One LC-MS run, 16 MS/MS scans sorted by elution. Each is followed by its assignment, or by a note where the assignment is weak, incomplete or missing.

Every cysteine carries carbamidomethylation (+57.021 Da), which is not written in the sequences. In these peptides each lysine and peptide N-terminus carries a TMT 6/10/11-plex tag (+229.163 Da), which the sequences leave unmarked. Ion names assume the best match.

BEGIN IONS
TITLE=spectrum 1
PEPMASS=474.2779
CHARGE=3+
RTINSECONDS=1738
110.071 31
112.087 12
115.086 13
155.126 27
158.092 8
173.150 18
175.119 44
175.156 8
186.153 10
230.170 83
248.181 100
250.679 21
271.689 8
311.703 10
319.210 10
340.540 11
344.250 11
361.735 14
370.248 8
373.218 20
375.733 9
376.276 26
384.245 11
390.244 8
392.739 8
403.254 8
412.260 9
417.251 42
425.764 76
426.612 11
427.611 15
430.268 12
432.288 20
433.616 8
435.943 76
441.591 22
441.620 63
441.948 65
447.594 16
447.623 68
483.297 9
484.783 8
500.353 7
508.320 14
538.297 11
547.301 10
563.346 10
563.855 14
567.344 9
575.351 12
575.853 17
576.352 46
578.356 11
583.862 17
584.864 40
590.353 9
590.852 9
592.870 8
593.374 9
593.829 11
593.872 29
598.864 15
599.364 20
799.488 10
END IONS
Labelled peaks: 376.276 -> y1 +K, 271.689 -> b2++ +RR, 384.245 -> b4++ +PQ, 311.703 -> b3-NH3++, 375.733 -> b4-NH3++, 425.764 -> b5-H3PO4++, 441.620 -> p-H3PO4+++, 112.087 -> imm(R-NH3), 230.170 -> whole tag
Peptide matches:
- RRPQT(+79.97)PK - fairly confident, 90%
Mods: phosphorylation on T5
Bonds covered: 3 of 6
Order taken from the database: R1-R2, P3-Q4, T5-P6

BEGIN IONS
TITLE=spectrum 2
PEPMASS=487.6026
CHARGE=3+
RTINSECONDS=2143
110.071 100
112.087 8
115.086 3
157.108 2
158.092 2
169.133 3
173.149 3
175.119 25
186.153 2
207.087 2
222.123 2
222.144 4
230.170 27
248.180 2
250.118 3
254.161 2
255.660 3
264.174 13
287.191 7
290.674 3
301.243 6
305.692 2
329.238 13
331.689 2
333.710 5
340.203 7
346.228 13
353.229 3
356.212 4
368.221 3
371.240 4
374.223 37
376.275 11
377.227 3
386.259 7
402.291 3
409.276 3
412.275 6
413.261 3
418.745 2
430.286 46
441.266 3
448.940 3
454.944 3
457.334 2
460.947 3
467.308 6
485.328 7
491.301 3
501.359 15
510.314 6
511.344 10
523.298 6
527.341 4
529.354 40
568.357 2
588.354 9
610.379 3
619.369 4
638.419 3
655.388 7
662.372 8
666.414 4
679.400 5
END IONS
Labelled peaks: 175.119 -> y1 +R, 527.341 -> y4 +PVR, 264.174 -> y4++, 329.238 -> b1 +V, 430.286 -> b2 +T, 529.354 -> b3 +V, 666.414 -> b4 +H, 333.710 -> b4++, 377.227 -> b5++ +S, 157.108 -> y1-H2O, 158.092 -> y1-NH3, 413.261 -> y3-NH3, 510.314 -> y4-NH3, 255.660 -> y4-NH3++, 610.379 -> y5-H3PO4, 305.692 -> y5-H3PO4++, 412.275 -> b2-H2O, 511.344 -> b3-H2O, 368.221 -> b5-H2O++, 418.745 -> b6-H3PO4++, 301.243 -> a1, 402.291 -> a2, 501.359 -> a3, 638.419 -> a4, 454.944 -> p-H3PO4+++, 353.229 -> PVR internal, 110.071 -> imm(H), 112.087 -> imm(R-NH3), 230.170 -> whole tag
Peptide matches:
- VTVHST(+79.97)PVRR - fairly confident, 95%
Mods: phosphorylation on T6
Bonds covered: 7 of 9
Order taken from the database: P7-R9

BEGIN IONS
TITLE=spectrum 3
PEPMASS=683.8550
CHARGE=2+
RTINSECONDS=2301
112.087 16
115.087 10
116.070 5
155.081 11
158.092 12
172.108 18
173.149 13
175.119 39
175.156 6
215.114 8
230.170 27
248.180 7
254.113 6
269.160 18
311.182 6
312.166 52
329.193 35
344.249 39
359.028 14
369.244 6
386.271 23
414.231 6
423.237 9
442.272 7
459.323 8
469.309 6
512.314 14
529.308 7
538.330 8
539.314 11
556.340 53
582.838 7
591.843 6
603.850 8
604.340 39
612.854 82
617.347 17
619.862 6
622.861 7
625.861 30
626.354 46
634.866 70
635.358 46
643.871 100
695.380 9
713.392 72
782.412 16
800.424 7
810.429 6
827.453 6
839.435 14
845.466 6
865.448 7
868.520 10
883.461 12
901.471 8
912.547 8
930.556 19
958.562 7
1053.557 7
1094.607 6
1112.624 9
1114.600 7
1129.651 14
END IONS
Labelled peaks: 175.119 -> y1 +R, 329.193 -> y3 +PG, 442.272 -> y4 +L, 529.308 -> y5 +S, 713.392 -> y7 +PS, 386.271 -> b1 +R, 158.092 -> y1-NH3, 215.114 -> y2-NH3, 311.182 -> y3-H2O, 312.166 -> y3-NH3, 695.380 -> y7-H2O, 782.412 -> y8-H3PO4, 883.461 -> y9-H3PO4, 469.309 -> b2-H2O, 556.340 -> b3-H3PO4, 827.453 -> b6-H3PO4, 414.231 -> b6-H3PO4++, 1094.607 -> b9-H3PO4, 459.323 -> a2, 634.866 -> p-H3PO4++, 112.087 -> imm(R-NH3), 230.170 -> whole tag
Peptide matches:
- RTS(+79.97)PSSLPGR - fairly confident, 90%
- RT(+79.97)SPSSLPGR - doubtful, 10%
Localization is not certain.
Mods: phosphorylation on S3
Bonds covered: 6 of 9
Order taken from the database: T2-S3, P4-S5, P8-G9

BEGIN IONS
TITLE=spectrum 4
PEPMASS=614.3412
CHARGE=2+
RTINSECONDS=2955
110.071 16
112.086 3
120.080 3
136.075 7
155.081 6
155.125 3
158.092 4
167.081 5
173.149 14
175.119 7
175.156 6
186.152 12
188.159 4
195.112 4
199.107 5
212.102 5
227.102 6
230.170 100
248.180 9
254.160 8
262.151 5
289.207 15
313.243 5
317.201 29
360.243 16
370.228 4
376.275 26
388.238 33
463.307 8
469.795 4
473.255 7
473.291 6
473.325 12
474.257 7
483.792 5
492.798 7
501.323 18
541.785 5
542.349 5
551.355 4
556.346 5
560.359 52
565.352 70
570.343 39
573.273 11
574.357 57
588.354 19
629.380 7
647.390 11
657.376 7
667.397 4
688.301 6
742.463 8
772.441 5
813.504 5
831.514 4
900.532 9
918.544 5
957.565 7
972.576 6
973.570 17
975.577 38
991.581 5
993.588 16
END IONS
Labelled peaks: 376.275 -> y1 +K, 463.307 -> y2 +S, 560.359 -> y3 +P, 317.201 -> b1 +S, 388.238 -> b2 +A, 501.323 -> b3 +L, 542.349 -> y3-H2O, 629.380 -> y4-H3PO4, 742.463 -> y5-H3PO4, 813.504 -> y6-H3PO4, 370.228 -> b2-H2O, 570.343 -> b4-H3PO4, 667.397 -> b5-H3PO4, 289.207 -> a1, 360.243 -> a2, 473.325 -> a3, 565.352 -> p-H3PO4++, 230.170 -> whole tag
Peptide matches:
- SALS(+79.97)PSK - confident, 99%
Mods: phosphorylation on S4
Bonds covered: 6 of 6
Order taken from the database: none

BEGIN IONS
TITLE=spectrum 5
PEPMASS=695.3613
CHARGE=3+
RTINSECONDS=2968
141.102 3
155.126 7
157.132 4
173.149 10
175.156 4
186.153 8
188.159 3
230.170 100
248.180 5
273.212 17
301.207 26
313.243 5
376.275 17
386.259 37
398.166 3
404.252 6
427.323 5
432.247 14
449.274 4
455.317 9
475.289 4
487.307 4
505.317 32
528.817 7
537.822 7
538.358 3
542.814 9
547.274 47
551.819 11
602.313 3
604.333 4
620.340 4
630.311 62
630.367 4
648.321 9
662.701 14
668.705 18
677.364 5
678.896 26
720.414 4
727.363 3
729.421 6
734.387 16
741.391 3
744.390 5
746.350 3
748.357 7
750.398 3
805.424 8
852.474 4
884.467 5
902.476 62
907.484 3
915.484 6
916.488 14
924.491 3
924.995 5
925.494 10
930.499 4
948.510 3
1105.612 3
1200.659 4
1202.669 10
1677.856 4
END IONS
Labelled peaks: 376.275 -> y1 +K, 505.317 -> y2 +E, 620.340 -> y3 +D, 677.364 -> y4 +G, 734.387 -> y5 +G, 805.424 -> y6 +A, 902.476 -> y7 +P, 630.367 -> y8++ +K, 678.896 -> y9++ +P, 301.207 -> b1 +A, 432.247 -> b2 +M, 547.274 -> b3 +D, 487.307 -> y2-H2O, 884.467 -> y7-H2O, 720.414 -> y10-H3PO4++, 630.311 -> b4-H3PO4, 727.363 -> b5-H3PO4, 542.814 -> b6-H3PO4++, 741.391 -> b11-H3PO4++, 273.212 -> a1, 404.252 -> a2, 662.701 -> p-H3PO4+++, 398.166 -> PAGGD internal, 427.323 -> PK-CO internal, 455.317 -> PK internal, 230.170 -> whole tag
Peptide matches:
- AMDT(+79.97)PKPAGGDEK - confident, 99%
Mods: phosphorylation on T4
Bonds covered: 12 of 12
Order taken from the database: none

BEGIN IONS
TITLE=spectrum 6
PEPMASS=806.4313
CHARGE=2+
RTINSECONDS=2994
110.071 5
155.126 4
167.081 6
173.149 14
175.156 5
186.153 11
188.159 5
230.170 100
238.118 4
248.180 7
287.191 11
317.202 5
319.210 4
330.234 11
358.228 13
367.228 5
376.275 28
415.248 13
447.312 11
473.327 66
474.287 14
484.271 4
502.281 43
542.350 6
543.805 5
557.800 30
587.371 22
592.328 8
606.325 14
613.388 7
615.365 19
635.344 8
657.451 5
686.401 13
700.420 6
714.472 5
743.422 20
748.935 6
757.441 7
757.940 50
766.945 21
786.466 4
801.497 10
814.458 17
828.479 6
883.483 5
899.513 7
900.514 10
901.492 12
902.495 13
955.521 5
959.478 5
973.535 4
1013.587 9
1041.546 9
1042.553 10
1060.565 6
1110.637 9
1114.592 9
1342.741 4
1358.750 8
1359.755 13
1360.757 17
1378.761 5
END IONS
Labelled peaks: 376.275 -> y1 +K, 473.327 -> y2 +P, 287.191 -> b1 +G, 358.228 -> b2 +A, 415.248 -> b3 +G, 502.281 -> b4 +S, 615.365 -> b5 +I, 686.401 -> b6 +A, 743.422 -> b7 +G, 814.458 -> b8 +A, 901.492 -> b9 +S, 542.350 -> y3-H3PO4, 613.388 -> y4-H3PO4, 700.420 -> y5-H3PO4, 828.479 -> y7-H3PO4, 899.513 -> y8-H3PO4, 484.271 -> b4-H2O, 883.483 -> b9-H2O, 1041.546 -> b11-H3PO4, 330.234 -> a2, 474.287 -> a4, 587.371 -> a5, 786.466 -> a8, 757.441 -> p-H3PO4++, 230.170 -> whole tag, 902.495 -> b9 iso1, 1042.553 -> b11-H3PO4 iso1
Peptide matches:
- GAGSIAGASAS(+79.97)PK - confident, 99%
Mods: phosphorylation on S11
Bonds covered: 11 of 12
Order taken from the database: A10-S11

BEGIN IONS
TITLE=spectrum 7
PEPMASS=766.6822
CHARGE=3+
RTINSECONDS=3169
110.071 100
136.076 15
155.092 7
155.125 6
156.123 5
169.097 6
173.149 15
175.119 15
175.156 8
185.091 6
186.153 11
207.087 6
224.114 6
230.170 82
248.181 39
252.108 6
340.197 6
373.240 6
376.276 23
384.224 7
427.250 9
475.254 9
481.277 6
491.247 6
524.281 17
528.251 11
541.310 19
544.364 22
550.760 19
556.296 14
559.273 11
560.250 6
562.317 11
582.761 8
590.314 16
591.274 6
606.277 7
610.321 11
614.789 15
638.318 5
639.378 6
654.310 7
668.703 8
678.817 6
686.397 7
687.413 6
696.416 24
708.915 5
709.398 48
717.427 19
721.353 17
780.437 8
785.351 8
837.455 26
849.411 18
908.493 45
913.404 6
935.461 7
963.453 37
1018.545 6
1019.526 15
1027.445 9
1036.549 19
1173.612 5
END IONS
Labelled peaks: 175.119 -> y1 +R, 491.247 -> b2 +M(+15.99)N, 654.310 -> b3 +Y, 785.351 -> b4 +M, 913.404 -> b5 +Q, 1027.445 -> b6 +N, 582.761 -> b7++ +H, 541.310 -> y5-H3PO4, 709.398 -> y7-H3PO4, 780.437 -> y8-H3PO4, 837.455 -> y9-H3PO4, 908.493 -> y10-H3PO4, 1036.549 -> y11-H3PO4, 1173.612 -> y12-H3PO4, 427.250 -> b2-CH4SO, 590.314 -> b3-CH4SO, 721.353 -> b4-CH4SO, 849.411 -> b5-CH4SO, 963.453 -> b6-CH4SO, 110.071 -> imm(H), 136.076 -> imm(Y), 230.170 -> whole tag
Peptide matches:
- M(+15.99)NYMQNHQAGAPAPS(+79.97)LSR - tentative, 40%
- MNYM(+15.99)QNHQAGAPAPS(+79.97)LSR - doubtful, 30%
- MNYM(+15.99)QNHQAGAPAPSLS(+79.97)R - doubtful, 30%
Localization is not certain.

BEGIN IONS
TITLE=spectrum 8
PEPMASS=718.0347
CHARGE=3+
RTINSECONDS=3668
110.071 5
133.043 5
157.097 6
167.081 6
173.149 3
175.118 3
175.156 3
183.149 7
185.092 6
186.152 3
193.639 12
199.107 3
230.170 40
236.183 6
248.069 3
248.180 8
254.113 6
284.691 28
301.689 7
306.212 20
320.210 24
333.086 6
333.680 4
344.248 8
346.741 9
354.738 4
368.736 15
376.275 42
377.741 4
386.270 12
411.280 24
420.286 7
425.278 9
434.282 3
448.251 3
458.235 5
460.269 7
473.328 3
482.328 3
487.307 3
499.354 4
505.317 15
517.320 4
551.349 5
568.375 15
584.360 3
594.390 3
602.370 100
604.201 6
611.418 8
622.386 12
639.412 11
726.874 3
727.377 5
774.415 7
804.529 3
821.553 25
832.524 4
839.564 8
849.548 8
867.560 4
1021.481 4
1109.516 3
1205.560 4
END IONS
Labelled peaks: 376.275 -> y1 +K, 505.317 -> y2 +E, 602.370 -> y3 +P, 301.689 -> y3++, 774.415 -> y5 +GD, 1021.481 -> y7 +SC, 1205.560 -> y9 +PS, 386.270 -> b1 +R, 193.639 -> b1++, 499.354 -> b2 +L, 333.680 -> b3++ +S(+79.97), 487.307 -> y2-H2O, 584.360 -> y3-H2O, 482.328 -> b2-NH3, 568.375 -> b3-H3PO4, 284.691 -> b3-H3PO4++, 639.412 -> b4-H3PO4, 320.210 -> b4-H3PO4++, 368.736 -> b5-H3PO4++, 849.548 -> b6-H3PO4, 425.278 -> b6-H3PO4++, 517.320 -> b8-H3PO4++, 726.874 -> b12-H3PO4++, 157.097 -> PS-CO internal, 167.081 -> PS-H2O internal, 185.092 -> PS internal, 248.069 -> SC internal, 333.086 -> CGD internal, 604.201 -> PSSCGD internal, 133.043 -> imm(C(cam)), 230.170 -> whole tag, 727.377 -> b12-H3PO4++ iso1
Peptide matches:
- RLS(+79.97)APLPSSCGDPEK - confident, 99%
Mods: phosphorylation on S3
Bonds covered: 9 of 14
Order taken from the database: A4-L6, P7-S8, S9-C10, G11-D12

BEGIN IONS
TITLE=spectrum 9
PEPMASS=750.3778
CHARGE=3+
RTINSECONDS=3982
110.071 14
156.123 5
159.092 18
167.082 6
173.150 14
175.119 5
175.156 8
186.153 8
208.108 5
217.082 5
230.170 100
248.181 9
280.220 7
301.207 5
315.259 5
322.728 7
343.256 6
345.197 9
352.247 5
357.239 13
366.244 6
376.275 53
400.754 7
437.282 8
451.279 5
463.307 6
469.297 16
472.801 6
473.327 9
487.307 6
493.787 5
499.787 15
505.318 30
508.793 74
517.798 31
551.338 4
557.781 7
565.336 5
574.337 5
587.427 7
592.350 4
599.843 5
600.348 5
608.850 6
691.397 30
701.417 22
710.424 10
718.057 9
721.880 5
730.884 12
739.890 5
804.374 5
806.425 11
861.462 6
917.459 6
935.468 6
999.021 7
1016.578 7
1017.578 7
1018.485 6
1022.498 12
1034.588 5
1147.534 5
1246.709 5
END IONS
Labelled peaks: 376.275 -> y1 +K, 505.318 -> y2 +E, 691.397 -> y3 +W, 806.425 -> y4 +D, 935.468 -> y5 +E, 1022.498 -> y6 +S, 587.427 -> b1 +K, 322.728 -> b2++ +G, 557.781 -> b6++, 487.307 -> y2-H2O, 917.459 -> y5-H2O, 357.239 -> b3-H3PO4++, 400.754 -> b4-H3PO4++, 451.279 -> b5-H3PO4++, 1016.578 -> b6-H3PO4, 508.793 -> b6-H3PO4++, 565.336 -> b7-H3PO4++, 608.850 -> b8-H3PO4++, 730.884 -> b10-H3PO4++, 217.082 -> TD internal, 159.092 -> imm(W), 230.170 -> whole tag, 1017.578 -> b6-H3PO4 iso1
Peptide matches:
- KGS(+79.97)STDISEDWEK - tentative, 60%
- KGSS(+79.97)TDISEDWEK - doubtful, 25%
Localization is not certain.

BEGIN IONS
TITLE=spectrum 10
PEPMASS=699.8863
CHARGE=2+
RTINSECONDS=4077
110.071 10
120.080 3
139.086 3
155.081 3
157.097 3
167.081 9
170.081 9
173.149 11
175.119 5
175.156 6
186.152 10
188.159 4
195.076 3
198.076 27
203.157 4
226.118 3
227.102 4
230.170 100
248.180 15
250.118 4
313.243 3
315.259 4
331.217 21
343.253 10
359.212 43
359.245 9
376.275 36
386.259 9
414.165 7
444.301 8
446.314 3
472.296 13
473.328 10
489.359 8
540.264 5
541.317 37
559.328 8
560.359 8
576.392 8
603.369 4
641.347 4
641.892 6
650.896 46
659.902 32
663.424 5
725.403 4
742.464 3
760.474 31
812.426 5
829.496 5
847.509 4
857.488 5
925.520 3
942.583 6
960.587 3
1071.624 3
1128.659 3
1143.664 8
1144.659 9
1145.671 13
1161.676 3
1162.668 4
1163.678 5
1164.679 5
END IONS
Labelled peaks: 376.275 -> y1 +K, 489.359 -> y2 +L, 576.392 -> y3 +S, 663.424 -> y4 +S, 760.474 -> y5 +P, 359.212 -> b1 +E, 472.296 -> b2 +L, 359.245 -> y1-NH3, 742.464 -> y5-H2O, 829.496 -> y6-H3PO4, 942.583 -> y7-H3PO4, 541.317 -> b3-H3PO4, 725.403 -> b5-H3PO4, 812.426 -> b6-H3PO4, 925.520 -> b7-H3PO4, 331.217 -> a1, 444.301 -> a2, 650.896 -> p-H3PO4++, 230.170 -> whole tag
Peptide matches:
- ELS(+79.97)PSSLK - confident, 99%
Mods: phosphorylation on S3
Bonds covered: 7 of 7
Order taken from the database: none

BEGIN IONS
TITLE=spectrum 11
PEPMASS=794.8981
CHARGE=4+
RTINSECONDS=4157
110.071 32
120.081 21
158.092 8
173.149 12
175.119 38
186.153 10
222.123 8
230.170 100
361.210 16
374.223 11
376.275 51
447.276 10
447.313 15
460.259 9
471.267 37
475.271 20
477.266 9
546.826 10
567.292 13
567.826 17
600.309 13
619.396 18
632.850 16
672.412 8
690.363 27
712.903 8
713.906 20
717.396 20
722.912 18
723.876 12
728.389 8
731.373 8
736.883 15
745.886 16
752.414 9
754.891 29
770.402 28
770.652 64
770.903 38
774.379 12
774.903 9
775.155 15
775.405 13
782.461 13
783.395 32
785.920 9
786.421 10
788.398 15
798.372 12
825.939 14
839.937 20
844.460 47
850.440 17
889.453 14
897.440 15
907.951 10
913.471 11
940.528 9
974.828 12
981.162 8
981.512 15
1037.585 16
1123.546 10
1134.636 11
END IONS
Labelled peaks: 175.119 -> y1 +R, 471.267 -> y5, 600.309 -> y6 +E, 374.223 -> b2 +GS, 475.271 -> b3 +T, 546.826 -> b6++ +PYK, 632.850 -> b8++ +GD, 690.363 -> b9++ +D, 754.891 -> b10++ +E, 783.395 -> b11++ +G, 839.937 -> b12++ +I, 913.471 -> b13++ +F, 158.092 -> y1-NH3, 798.372 -> y8-H3PO4, 897.440 -> y9-H3PO4, 785.920 -> y15-H3PO4++, 850.440 -> y16-H3PO4++, 907.951 -> y17-H3PO4++, 745.886 -> b10-H2O++, 447.276 -> a3, 770.402 -> p-H3PO4++++, 120.081 -> imm(F), 230.170 -> whole tag, 770.652 -> p-H3PO4++++ iso1, 770.903 -> p-H3PO4++++ iso2, 786.421 -> y15-H3PO4++ iso1
Peptide matches:
- GSTPYKGDDEGIFISRVS(+79.97)EEGPAAR - confident, 98%
Mods: phosphorylation on S18
Bonds covered: 12 of 24
Order taken from the database: G1-S2, P4-K6, G7-D8, I14-E19, G21-A24

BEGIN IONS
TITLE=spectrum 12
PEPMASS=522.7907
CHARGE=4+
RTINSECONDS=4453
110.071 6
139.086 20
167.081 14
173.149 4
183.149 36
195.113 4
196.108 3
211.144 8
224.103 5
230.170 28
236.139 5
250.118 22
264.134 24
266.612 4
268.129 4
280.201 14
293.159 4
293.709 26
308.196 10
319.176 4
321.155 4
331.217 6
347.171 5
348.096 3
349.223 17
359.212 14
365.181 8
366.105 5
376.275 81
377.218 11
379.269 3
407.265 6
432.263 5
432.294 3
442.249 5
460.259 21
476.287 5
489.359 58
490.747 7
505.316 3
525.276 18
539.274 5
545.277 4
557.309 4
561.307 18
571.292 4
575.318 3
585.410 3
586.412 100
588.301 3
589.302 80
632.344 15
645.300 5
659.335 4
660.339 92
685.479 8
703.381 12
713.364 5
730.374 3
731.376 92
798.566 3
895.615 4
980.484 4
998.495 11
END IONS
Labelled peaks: 376.275 -> y1 +K, 489.359 -> y2 +L, 586.412 -> y3 +P, 293.709 -> y3++, 685.479 -> y4 +V, 798.566 -> y5 +I, 895.615 -> y6 +P, 359.212 -> b1 +E, 460.259 -> b2 +T, 589.302 -> b3 +E, 660.339 -> b4 +A, 731.376 -> b5 +A, 442.249 -> b2-H2O, 571.292 -> b3-H2O, 713.364 -> b5-H2O, 998.495 -> b8-H3PO4, 331.217 -> a1, 432.263 -> a2, 561.307 -> a3, 632.344 -> a4, 703.381 -> a5, 183.149 -> PI-CO internal, 195.113 -> PP internal, 211.144 -> PI internal, 308.196 -> PPI internal, 348.096 -> PTS(+79.97)-H2O internal, 366.105 -> PTS(+79.97) internal, 407.265 -> PPIV internal, 230.170 -> whole tag
Peptide matches:
- ETEAAPTS(+79.97)PPIVPLK - leaning, 75%
- ETEAAPT(+79.97)SPPIVPLK - doubtful, 25%
Localization is not certain.

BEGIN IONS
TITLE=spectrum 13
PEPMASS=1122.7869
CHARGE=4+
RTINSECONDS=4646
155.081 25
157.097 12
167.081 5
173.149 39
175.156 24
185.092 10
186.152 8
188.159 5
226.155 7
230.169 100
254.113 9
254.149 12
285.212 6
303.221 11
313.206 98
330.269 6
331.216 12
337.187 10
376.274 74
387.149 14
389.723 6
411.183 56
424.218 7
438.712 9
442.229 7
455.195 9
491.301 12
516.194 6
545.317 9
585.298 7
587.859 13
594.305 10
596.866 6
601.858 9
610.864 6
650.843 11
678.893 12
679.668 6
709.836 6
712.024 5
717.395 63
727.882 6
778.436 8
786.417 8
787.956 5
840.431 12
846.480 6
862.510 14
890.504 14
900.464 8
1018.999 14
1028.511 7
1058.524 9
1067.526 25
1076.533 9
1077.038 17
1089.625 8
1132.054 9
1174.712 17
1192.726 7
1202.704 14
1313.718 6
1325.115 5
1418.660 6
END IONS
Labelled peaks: 376.274 -> y1 +K, 491.301 -> y2 +D, 717.395 -> y4 +PE, 411.183 -> b1 +T(+79.97), 438.712 -> b5++, 594.305 -> b8++ +LPT, 650.843 -> b9++ +I, 727.882 -> b11++ +PG, 786.417 -> y5-H3PO4, 900.464 -> y6-H3PO4, 840.431 -> y13-H3PO4++, 1018.999 -> y16-H3PO4++, 1067.526 -> y17-H3PO4++, 1132.054 -> y18-H3PO4++, 1325.115 -> y22-H3PO4++, 778.436 -> b5-H3PO4, 389.723 -> b5-H3PO4++, 1089.625 -> b8-H3PO4, 545.317 -> b8-H3PO4++, 585.298 -> b8-H2O++, 1202.704 -> b9-H3PO4, 601.858 -> b9-H3PO4++, 678.893 -> b11-H3PO4++, 254.149 -> PGV internal, 387.149 -> PSSD internal, 442.229 -> PGVTS internal, 455.195 -> EPPM internal, 516.194 -> PSSDE internal, 230.169 -> whole tag
Peptide matches:
- T(+79.97)PPRDLPTIPGVTSPSSDEPPMEASQSHLRNS(+79.97)PEDK - fairly confident, 85%
Mods: phosphorylation on T1 and phosphorylation on S32
Bonds covered: 8 of 35
Order taken from the database: P2-D5, L6-T8, P10-G11, V12-S32, P33-E34

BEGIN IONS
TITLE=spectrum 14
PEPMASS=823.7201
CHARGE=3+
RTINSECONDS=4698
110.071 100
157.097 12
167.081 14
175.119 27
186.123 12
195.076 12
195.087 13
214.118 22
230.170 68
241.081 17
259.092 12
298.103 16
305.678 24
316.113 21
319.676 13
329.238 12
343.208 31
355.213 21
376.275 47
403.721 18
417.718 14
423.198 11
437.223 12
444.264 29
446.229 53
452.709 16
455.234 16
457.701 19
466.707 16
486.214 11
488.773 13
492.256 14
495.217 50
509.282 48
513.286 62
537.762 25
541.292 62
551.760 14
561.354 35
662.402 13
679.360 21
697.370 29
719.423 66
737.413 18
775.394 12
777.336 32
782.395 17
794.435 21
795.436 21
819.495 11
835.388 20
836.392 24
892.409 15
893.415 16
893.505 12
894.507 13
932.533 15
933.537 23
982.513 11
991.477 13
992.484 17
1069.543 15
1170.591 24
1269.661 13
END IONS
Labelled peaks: 175.119 -> y1 +R, 343.208 -> y3 +PA, 329.238 -> b1 +V, 444.264 -> b2 +D, 466.707 -> b6++, 495.217 -> b7++ +G, 551.760 -> b8++ +L, 509.282 -> y5-H3PO4, 782.395 -> y7-H3PO4, 982.513 -> y9-H3PO4, 1069.543 -> y10-H3PO4, 1170.591 -> y11-H3PO4, 1269.661 -> y12-H3PO4, 513.286 -> b3-H3PO4, 697.370 -> b5-H3PO4, 777.336 -> b5-H2O, 417.718 -> b6-H3PO4++, 457.701 -> b6-H2O++, 446.229 -> b7-H3PO4++, 486.214 -> b7-H2O++, 195.087 -> HG internal, 492.256 -> PSHGL internal, 110.071 -> imm(H), 230.170 -> whole tag
Peptide matches:
- VDS(+79.97)PSHGLVTSSLCIPS(+79.97)PAR - confident, 98%
Mods: phosphorylation on S3 and phosphorylation on S17
Bonds covered: 7 of 19
Order taken from the database: S3-H6, V9-S17, P18-A19

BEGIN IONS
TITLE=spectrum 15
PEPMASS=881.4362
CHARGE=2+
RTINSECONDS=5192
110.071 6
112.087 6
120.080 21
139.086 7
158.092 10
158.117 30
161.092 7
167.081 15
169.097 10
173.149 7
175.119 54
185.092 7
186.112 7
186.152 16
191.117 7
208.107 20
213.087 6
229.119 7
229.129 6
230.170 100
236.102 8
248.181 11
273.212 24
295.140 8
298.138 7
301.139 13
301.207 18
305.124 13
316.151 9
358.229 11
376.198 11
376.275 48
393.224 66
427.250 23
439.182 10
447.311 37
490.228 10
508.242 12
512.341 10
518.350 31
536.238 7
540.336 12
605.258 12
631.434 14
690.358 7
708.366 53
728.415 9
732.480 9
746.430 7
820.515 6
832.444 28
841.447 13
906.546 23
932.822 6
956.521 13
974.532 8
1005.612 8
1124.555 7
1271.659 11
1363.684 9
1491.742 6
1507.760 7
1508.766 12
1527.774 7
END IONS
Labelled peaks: 175.119 -> y1 +R, 393.224 -> y3 +FA, 708.366 -> y6 +SLD, 1124.555 -> y10, 301.207 -> b1 +A, 358.229 -> b2 +G, 158.092 -> y1-NH3, 229.129 -> y2-NH3, 376.198 -> y3-NH3, 690.358 -> y6-H2O, 1363.684 -> y13-H3PO4, 427.250 -> b3-H3PO4, 540.336 -> b4-H3PO4, 728.415 -> b6-H3PO4, 956.521 -> b8-H3PO4, 1271.659 -> b11-H3PO4, 273.212 -> a1, 832.444 -> p-H3PO4++, 298.138 -> LDS-H2O internal, 316.151 -> LDS internal, 112.087 -> imm(R-NH3), 120.080 -> imm(F), 230.170 -> whole tag
Peptide matches:
- AGS(+79.97)ISTLDSLDFAR - confident, 98%
Mods: phosphorylation on S3
Bonds covered: 6 of 13
Order taken from the database: S3-I4, S5-D8, S9-D11, F12-A13

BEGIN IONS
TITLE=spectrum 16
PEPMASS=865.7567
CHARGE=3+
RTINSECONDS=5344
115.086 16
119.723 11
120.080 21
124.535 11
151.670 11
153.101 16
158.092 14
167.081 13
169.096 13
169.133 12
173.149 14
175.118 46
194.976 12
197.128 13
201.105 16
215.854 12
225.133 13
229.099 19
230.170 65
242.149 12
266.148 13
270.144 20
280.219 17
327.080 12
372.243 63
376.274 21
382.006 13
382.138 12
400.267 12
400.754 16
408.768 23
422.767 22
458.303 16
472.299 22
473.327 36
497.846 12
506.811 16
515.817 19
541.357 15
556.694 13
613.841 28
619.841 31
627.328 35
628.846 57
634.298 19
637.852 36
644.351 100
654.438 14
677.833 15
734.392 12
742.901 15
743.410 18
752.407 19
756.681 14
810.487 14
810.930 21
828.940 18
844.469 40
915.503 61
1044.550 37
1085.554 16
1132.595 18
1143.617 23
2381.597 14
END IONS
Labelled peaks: 175.118 -> y1 +R, 644.351 -> y5, 844.469 -> y7 +TV, 915.503 -> y8 +A, 1044.550 -> y9 +E, 1143.617 -> y10 +V, 158.092 -> y1-NH3, 627.328 -> y5-NH3, 372.243 -> b3-H3PO4++, 422.767 -> b4-H3PO4++, 472.299 -> b5-H3PO4++, 677.833 -> b8-H3PO4++, 230.170 -> whole tag
Peptide matches:
- KSS(+79.97)TVS(+79.97)EDVEATVPMLQR - leaning, 75%
- KS(+79.97)STVS(+79.97)EDVEATVPMLQR - doubtful, 20%
Localization is not certain.

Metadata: The sample derives from Homo sapiens. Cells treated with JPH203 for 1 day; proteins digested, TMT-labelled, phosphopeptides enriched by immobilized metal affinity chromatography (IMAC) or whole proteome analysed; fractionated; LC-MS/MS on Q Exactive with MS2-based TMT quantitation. Recorded for this sample: strain: HuCCT1; material: biliary tract cancer cells; extract: IMAC phosphopeptide enrichment. Digest: trypsin. Instrument for these spectra: Q Exactive.